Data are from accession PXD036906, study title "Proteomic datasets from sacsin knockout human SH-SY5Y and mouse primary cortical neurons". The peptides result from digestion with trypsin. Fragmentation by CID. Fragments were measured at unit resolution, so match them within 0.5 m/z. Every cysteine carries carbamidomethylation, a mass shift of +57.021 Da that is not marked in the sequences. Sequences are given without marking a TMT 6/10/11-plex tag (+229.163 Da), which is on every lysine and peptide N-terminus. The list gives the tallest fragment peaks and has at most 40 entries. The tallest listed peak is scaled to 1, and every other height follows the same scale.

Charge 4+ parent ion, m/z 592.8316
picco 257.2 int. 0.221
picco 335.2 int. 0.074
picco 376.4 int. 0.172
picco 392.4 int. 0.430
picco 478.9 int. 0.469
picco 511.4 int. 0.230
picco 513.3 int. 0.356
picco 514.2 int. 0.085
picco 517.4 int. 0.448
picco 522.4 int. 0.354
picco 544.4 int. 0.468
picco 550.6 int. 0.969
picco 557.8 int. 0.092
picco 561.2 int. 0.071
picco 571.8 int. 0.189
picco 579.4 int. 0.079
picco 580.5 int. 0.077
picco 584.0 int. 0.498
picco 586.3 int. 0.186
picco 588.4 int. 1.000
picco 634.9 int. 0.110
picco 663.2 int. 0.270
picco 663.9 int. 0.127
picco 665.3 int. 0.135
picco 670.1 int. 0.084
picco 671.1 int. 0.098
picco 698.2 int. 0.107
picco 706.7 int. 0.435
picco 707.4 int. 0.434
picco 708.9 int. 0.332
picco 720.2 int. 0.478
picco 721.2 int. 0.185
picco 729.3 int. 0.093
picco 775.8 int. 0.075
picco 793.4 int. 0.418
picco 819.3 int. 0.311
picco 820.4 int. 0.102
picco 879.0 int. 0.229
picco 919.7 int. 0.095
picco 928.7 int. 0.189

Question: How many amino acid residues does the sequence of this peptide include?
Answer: Residues: 18.

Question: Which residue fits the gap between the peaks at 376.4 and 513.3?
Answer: Observed 136.9, residue mass 137.1, matched to histidine (H).

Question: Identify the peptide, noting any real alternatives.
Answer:
  VVYEVHSGGTVVENGVHK, probability 0.99

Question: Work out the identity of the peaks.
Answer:
mz,ion
257.2,y2²⁺
335.2,y4²⁺
376.4,y1
392.4,y5²⁺
478.9,b6²⁺
513.3,y2
514.2,y2 13C
517.4,y13³⁺
522.4,b7²⁺
550.6,y14³⁺ or b8²⁺
579.4,b9²⁺
588.4,parent-H2O⁴⁺
634.9,y10²⁺
663.2,y11²⁺
665.3,b17³⁺
706.7,y12²⁺
720.2,b4
721.2,b4 13C
729.3,b12²⁺
775.8,y13²⁺
793.4,b13²⁺
819.3,b5
820.4,b5 13C
879.0,b15²⁺
928.7,b16²⁺

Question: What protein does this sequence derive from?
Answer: Isoform 7 of PALM2-AKAP2 fusion protein (Pakap, O54931-7), residues 176 to 193.

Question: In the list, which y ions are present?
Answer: y1, y2, y4, y5, y10, y11, y12 and y13.

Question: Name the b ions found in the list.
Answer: b4, b5, b6, b7, b9, b12, b13, b15, b16 and b17.

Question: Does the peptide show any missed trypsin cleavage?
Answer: No site was missed.